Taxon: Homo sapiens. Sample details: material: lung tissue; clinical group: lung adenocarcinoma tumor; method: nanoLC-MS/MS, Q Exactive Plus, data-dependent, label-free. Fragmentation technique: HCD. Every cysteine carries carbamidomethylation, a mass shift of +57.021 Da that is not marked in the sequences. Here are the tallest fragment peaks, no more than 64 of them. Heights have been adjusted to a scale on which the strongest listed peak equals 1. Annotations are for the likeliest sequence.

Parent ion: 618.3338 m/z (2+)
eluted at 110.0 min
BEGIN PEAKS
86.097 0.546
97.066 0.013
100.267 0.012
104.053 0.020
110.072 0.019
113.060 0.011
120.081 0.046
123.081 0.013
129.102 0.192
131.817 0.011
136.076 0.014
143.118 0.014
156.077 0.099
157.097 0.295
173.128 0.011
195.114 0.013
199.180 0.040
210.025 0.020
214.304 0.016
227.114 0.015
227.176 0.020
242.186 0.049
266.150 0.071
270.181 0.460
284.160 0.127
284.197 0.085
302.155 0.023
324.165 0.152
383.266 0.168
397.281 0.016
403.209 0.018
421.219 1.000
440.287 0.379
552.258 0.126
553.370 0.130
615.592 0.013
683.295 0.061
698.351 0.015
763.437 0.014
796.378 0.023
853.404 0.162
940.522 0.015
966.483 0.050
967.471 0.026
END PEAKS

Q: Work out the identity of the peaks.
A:
156.077 y1 +H
227.114 y2 +A
324.165 y3 +P
421.219 y4 +P
552.258 y5 +M
683.295 y6 +M
796.378 y7 +L
853.404 y8 +G
966.483 y9 +L
157.097 b1 +(+43.01)-L
270.181 b2 +I
383.266 b3 +L
440.287 b4 +G
553.370 b5 +L
403.209 y4-H2O
129.102 a1
242.186 a2
195.114 internal PP
199.180 internal IL-CO
227.176 internal IL
266.150 internal PPA
284.197 internal ILG
302.155 internal GLM
397.281 internal ILGL
86.097 L/I immonium
104.053 M immonium
110.072 H immonium

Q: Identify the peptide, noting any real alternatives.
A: (+43.01)-LILGLMMPPAH (near certain)

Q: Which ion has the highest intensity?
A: m/z 421.219: y4, the last 4 residues (PPAH), charge 1+.

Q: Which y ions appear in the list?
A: y1, y2, y3, y4, y5, y6, y7, y8 and y9.

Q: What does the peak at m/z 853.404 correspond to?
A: Ion y8 is the peak at m/z 853.404: the last 8 residues (GLMMPPAH), charge 1+.

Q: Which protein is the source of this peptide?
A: Annexin A6 (ANXA6, P08133), residues 428 to 438.